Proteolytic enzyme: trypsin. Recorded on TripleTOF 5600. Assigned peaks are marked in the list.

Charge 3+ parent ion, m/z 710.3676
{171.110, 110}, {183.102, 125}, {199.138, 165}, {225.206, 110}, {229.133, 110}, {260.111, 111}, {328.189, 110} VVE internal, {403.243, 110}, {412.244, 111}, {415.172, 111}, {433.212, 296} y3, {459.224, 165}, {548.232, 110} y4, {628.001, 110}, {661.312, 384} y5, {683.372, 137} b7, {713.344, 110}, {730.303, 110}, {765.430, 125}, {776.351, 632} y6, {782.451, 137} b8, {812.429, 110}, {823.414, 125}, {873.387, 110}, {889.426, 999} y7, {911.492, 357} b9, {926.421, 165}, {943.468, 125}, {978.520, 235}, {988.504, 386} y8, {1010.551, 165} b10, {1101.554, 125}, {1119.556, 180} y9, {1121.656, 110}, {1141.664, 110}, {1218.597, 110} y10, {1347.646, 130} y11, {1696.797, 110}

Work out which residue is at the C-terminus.
That is arginine (R).

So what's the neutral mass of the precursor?
2128.081 Da, from (m/z − 1.00728) × 3.

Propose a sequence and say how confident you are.
VVNVGDVVEVMVLDIDEER
Posterior probability: 99%
Lower-ranked matches: nothing close